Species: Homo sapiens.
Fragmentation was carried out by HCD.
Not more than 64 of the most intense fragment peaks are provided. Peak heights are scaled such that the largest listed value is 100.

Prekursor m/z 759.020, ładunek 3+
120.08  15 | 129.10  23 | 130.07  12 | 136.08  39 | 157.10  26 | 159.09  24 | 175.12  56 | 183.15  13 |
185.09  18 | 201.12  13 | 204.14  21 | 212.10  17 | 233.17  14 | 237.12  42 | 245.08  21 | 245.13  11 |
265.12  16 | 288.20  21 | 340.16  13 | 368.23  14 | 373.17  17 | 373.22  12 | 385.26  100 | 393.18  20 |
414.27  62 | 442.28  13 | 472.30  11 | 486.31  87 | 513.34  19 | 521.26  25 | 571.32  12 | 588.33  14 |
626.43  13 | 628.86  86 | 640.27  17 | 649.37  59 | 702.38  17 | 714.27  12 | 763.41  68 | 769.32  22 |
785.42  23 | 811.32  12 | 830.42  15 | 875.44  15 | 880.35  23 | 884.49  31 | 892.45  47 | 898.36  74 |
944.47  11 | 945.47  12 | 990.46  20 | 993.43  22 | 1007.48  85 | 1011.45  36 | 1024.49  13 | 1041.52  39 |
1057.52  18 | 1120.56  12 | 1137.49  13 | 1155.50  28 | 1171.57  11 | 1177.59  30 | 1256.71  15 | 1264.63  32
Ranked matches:
1. SPPN(deam)GWEEISGLDENYTPIR, probability 90%
PTMs: deamidation on N4 | Chemical formula: C100H147N25O36 | Bonds covered: 15 of 19
What each peak is:
m/z 175.12: y1+
m/z 288.20: y2+
m/z 385.26: y3+
m/z 486.31: y4+
m/z 649.37: y5+
m/z 763.41: y6+
m/z 892.45: y7+
m/z 1007.48: y8+
m/z 1120.56: y9+
m/z 1177.59: y10+
m/z 1264.63: y11+
m/z 185.09: b2+
m/z 640.27: b6+
m/z 769.32: b7+
m/z 898.36: b8+
m/z 1011.45: b9+
m/z 1155.50: b11+
m/z 368.23: y3-NH3+
m/z 990.46: y8-NH3+
m/z 880.35: b8-H2O+
m/z 993.43: b9-H2O+
m/z 1137.49: b11-H2O+
m/z 157.10: a2+
m/z 201.12: IS internal
m/z 237.12: YT-CO internal
m/z 245.08: DE internal
m/z 265.12: YT internal
m/z 373.17: SGLD internal
m/z 136.08: immonium Y
m/z 159.09: immonium W